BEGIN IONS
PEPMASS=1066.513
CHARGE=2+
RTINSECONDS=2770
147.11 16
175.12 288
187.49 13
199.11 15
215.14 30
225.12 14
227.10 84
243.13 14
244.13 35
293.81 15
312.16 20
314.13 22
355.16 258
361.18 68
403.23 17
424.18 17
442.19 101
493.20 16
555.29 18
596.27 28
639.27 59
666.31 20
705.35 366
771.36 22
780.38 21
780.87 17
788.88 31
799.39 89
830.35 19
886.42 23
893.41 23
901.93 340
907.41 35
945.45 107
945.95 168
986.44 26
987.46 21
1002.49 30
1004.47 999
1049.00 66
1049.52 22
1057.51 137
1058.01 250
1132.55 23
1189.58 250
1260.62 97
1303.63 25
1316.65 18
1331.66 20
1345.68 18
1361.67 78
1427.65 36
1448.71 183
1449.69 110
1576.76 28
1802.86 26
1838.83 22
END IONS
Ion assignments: 175.12 y1; 403.23 y3; 705.35 y7; 907.41 y9; 1004.47 y10; 1132.55 y11; 1189.58 y12; 1260.62 y13; 1361.67 y14; 1448.71 y15; 1576.76 y16; 788.88 y16(2+); 1802.86 y18; 901.93 y18(2+); 945.45 y19(2+); 243.13 b2; 771.36 b7; 1427.65 b14; 893.41 y18-NH3(2+); 225.12 b2-H2O; 312.16 b3-H2O; 666.31 b6-H2O; 215.14 a2; 1057.51 precursor-H2O(2+); 1058.01 precursor-NH3(2+); 199.11 PE-CO internal; 227.10 PE internal; 314.13 SPE internal; 355.16 PEQ internal; 442.19 SPEQ internal; 945.95 y19(2+) M+1
Top candidate: ELSPEQSTAGKPSDGSSALDR (confidence 99%)
Calculated monoisotopic mass: 2131.0029 Da
Share of listed intensity explained: 83%
Backbone bonds with an ion: 13 of 20
Protein match: Guanine nucleotide-binding protein-like 3 (Gnl3, Q8CI11)
Position in protein: 503-523
Order not shown by the fragments: E1-L2, P4-E5, S13-D14, G15-A18, L19-D20

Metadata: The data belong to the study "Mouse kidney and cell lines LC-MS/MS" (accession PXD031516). Sample origin: Mus musculus. Cleaved with trypsin. Acquired with HCD fragmentation.